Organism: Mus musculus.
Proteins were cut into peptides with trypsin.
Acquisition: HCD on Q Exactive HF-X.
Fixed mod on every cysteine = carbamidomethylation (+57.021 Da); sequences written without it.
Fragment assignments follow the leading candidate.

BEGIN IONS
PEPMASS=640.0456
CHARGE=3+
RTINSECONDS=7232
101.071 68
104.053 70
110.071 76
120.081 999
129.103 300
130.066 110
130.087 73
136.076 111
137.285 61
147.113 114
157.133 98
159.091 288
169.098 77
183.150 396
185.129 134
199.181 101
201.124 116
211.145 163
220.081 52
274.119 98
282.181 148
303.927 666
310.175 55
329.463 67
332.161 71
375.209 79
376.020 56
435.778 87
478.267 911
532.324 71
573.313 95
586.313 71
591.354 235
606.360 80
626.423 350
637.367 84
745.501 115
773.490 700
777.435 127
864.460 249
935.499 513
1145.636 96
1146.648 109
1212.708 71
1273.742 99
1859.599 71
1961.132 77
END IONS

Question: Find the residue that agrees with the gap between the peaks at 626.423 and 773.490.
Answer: It works out to 147.067, which fits phenylalanine (F) (residue mass 147.068).

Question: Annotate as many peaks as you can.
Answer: 120.081 = imm. F; 478.267 = y4; 773.490 = b7; 935.499 = y8; 183.150 = internal PI-CO; 626.423 = b6; 129.103 = y1-H2O; 159.091 = imm. W; 864.460 = y7; 591.354 = y5; 211.145 = internal PI; 282.181 = internal PIA; 185.129 = internal IA; 777.435 = y6; 201.124 = internal LS; 745.501 = a7; 147.113 = y1; 136.076 = imm. Y; 1146.648 = y10+i; 274.119 = internal SW; 157.133 = internal IA-CO; 1145.636 = y10; 573.313 = y10²⁺; 435.778 = b8²⁺; 169.098 = internal PA; 130.087 = y1-NH3; 332.161 = internal PAY; 310.175 = y2

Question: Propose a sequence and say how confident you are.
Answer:
  KIALSLFPIASWLPAYK (confidence 99%)

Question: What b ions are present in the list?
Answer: b6, b7 and b8.